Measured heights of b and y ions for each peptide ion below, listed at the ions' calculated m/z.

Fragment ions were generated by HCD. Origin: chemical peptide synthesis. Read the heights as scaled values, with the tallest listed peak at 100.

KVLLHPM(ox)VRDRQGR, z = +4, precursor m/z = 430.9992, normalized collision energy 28
[690.87,5] = y11 2+
[634.33,4] = y10 2+
[603.34,2] = b10 2+
[591.40,2] = b5
[565.80,15] = y9 2+
[531.63,71] = y13 3+
[517.27,3] = y8 2+
[516.30,2] = y4
[516.29,2] = b13 3+
[498.61,100] = y12 3+
[460.91,23] = y11 3+
[454.34,2] = b4
[423.22,22] = y10 3+
[377.53,16] = y9 3+
[258.65,7] = y4 2+
[228.17,3] = b2
[175.12,2] = y1

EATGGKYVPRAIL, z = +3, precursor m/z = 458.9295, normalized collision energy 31
[831.51,9] = y7
[707.34,3] = b7
[668.45,7] = y6
[623.37,4] = y12 2+
[622.34,1] = b12 2+
[587.85,16] = y11 2+
[569.38,100] = y5
[544.27,1] = b6
[537.33,7] = y10 2+
[508.82,3] = y9 2+
[480.31,1] = y8 2+
[472.32,2] = y4
[285.19,6] = y5 2+
[245.19,1] = y2
[201.09,4] = b2
[132.10,13] = y1

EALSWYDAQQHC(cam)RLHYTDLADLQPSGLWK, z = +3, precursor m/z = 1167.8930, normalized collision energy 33
[1606.81,8] = y14
[1594.75,7] = y26 2+
[1443.75,9] = y13
[1376.67,11] = y23 2+
[1344.12,11] = b22 2+
[1342.70,5] = y12
[1319.15,11] = y22 2+
[1287.58,23] = b21 2+
[1283.63,5] = y21 2+
[1230.06,7] = b20 2+
[1227.67,13] = y11
[1219.61,4] = y20 2+
[1194.54,8] = b19 2+
[1155.58,12] = y19 2+
[1138.00,17] = b18 2+
[1114.59,8] = y10
[1064.47,5] = b9
[1043.55,11] = y9
[1029.97,5] = b16 2+
[1007.03,4] = y17 2+
[948.43,13] = b15 2+
[928.53,23] = y8
[879.90,4] = b14 2+
[865.37,5] = b7
[823.36,6] = b13 2+
[687.38,100] = y6
[590.33,8] = y5
[503.30,14] = y4
[446.28,6] = y3
[401.20,10] = b4
[333.19,52] = y2
[314.17,17] = b3
[201.09,39] = b2
[147.11,15] = y1

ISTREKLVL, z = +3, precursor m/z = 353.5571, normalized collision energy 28
[715.41,98] = b6
[473.29,100] = y8 2+
[464.28,7] = b8 2+
[429.77,11] = y7 2+
[414.75,11] = b7 2+
[358.21,59] = b6 2+
[231.17,53] = y2
[132.10,55] = y1

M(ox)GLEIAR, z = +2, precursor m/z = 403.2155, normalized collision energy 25
[658.39,43] = y6
[601.37,29] = y5
[560.27,1] = b5
[488.28,100] = y4
[447.19,4] = b4
[359.24,35] = y3
[318.15,27] = b3
[301.19,3] = y5 2+
[246.16,28] = y2
[205.06,25] = b2
[175.12,12] = y1

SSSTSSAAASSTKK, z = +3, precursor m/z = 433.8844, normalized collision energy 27
[850.46,15] = y9
[692.39,31] = y7
[621.36,24] = y6
[563.29,100] = y12 2+
[550.32,24] = y5
[519.77,24] = y11 2+
[469.25,23] = y10 2+
[425.74,16] = y9 2+
[311.18,17] = y6 2+
[175.07,28] = b2
[147.11,22] = y1

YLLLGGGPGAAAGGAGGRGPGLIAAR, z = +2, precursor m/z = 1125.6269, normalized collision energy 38
[1747.93,2] = y22
[1576.87,2] = y19
[1496.80,3] = b18
[1280.72,1] = y15
[1044.10,2] = y25 2+
[1024.60,1] = y11
[987.55,9] = y24 2+
[970.54,2] = b11
[931.01,10] = y23 2+
[899.50,2] = b10
[874.47,8] = y22 2+
[845.96,5] = y21 2+
[828.46,2] = b9
[817.45,7] = y20 2+
[788.94,11] = y19 2+
[754.46,23] = y8
[697.44,11] = y7
[676.38,4] = y16 2+
[640.86,3] = y15 2+
[605.34,3] = y14 2+
[600.38,2] = y6
[576.83,2] = y13 2+
[543.36,2] = y5
[503.32,2] = b4
[430.28,7] = y4
[390.24,30] = b3
[317.19,10] = y3
[277.15,100] = b2
[246.16,5] = y2
[175.12,37] = y1

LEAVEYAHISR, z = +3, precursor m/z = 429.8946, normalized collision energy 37
[1045.54,1] = y9
[974.51,14] = y8
[875.44,96] = y7
[746.39,98] = y6
[583.33,100] = y5
[512.29,88] = y4
[487.76,5] = y8 2+
[438.22,8] = y7 2+
[375.24,67] = y3
[373.70,20] = y6 2+
[314.17,7] = b3
[292.17,19] = y5 2+
[262.15,51] = y2
[256.65,57] = y4 2+
[243.13,47] = b2
[175.12,37] = y1